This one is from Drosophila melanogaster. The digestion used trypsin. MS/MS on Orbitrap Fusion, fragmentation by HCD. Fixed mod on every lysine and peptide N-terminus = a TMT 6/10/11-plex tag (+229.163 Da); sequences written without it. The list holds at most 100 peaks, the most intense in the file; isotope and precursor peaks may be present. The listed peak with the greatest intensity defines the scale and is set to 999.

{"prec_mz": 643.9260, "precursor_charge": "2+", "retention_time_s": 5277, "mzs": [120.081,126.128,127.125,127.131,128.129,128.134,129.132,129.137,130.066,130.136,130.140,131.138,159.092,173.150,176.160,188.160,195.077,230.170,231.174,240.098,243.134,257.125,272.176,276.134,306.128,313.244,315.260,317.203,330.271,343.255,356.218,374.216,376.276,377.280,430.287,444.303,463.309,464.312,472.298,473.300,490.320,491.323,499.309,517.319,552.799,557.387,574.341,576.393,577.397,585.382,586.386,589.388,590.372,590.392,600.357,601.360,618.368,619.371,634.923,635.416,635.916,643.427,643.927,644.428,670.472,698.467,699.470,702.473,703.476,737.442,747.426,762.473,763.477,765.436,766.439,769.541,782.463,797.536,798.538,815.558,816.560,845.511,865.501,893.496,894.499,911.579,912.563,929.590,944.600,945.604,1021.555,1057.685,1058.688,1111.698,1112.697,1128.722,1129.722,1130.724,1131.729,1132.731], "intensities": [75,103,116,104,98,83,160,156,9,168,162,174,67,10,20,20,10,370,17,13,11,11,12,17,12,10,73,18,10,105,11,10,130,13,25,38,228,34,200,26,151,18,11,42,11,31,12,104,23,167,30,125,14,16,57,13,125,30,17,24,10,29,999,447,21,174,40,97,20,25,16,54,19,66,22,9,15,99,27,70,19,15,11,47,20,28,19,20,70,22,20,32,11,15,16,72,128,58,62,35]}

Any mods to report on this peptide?
No, there is none to report.

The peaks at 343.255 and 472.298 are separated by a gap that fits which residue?
The gap is 129.043, which matches glutamate (E), residue mass 129.043.

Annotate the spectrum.
y1 +K: 376.276
y2 +N: 490.320
y3 +V: 589.388
y4 +L: 702.473
y5 +L: 815.558
y6 +E: 944.600
b1 +L: 343.255
b2 +E: 472.298
b3 +L: 585.382
b4 +L: 698.467
b5 +V: 797.536
b6 +N: 911.579
a1: 315.260
a2: 444.303
a3: 557.387
a4: 670.472
a5: 769.541
precursor-H2O^2: 634.923
precursor-NH3^2: 635.416
precursor^2: 643.927
EL internal: 243.134
ELL internal: 356.218
intact tag: 230.170
tag reporter: 126.128
tag reporter: 127.125
tag reporter: 127.131
tag reporter: 128.129
tag reporter: 128.134
tag reporter: 129.132
tag reporter: 129.137
tag reporter: 130.136
tag reporter: 130.140
tag reporter: 131.138
intact tag isotope: 231.174
y1 isotope: 377.280
b2 isotope: 473.300
y2 isotope: 491.323
b3 isotope: 586.386
y3 isotope: 590.392
precursor-NH3^2 isotope: 635.916
precursor^2 isotope: 644.428
b4 isotope: 699.470
y4 isotope: 703.476
b5 isotope: 798.538
y5 isotope: 816.560
y6 isotope: 945.604

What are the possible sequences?
- LELLVNK (99%)

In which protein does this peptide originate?
Vesicle-associated membrane protein 7 (Vamp7, Q7JYX5), residues 154 to 160.

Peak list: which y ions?
y1, y2, y3, y4, y5 and y6.

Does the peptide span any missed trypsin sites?
It has none.